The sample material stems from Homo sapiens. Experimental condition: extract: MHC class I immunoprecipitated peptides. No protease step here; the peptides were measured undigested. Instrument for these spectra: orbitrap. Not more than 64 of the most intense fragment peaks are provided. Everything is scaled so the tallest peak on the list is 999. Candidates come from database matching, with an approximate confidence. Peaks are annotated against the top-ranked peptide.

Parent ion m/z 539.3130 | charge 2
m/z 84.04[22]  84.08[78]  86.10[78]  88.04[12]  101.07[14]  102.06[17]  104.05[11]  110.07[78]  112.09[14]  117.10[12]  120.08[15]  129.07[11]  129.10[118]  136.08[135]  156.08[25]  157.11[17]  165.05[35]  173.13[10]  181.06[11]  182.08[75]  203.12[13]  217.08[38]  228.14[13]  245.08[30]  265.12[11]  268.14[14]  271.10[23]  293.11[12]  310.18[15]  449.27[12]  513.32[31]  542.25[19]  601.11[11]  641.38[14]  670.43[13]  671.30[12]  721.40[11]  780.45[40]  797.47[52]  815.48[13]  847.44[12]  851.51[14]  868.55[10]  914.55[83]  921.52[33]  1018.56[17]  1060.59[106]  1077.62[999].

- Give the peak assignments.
  Q-NH3 immonium at 84.04, L/I immonium at 86.10, Q immonium at 101.07, R-NH3 immonium at 112.09, Y immonium at 136.08, y1 at 182.08, b5 at 513.32, b6 at 641.38, y6 at 721.40, b7-NH3 at 780.45, b7 at 797.47, y8 at 921.52, p at 1077.62

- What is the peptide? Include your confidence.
  RSLGVQRVY (confidence 99%)

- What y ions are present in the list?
  y1, y6 and y8.

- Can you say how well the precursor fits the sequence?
  The error is +2.2 ppm relative to the theoretical m/z of 539.3118.

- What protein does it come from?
  C-terminal-binding protein 2 (CTBP2, P56545), residues 219 to 227.

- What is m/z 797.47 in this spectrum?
  For m/z 797.47, the assignment is b7: the first 7 residues (RSLGVQR), charge 1+.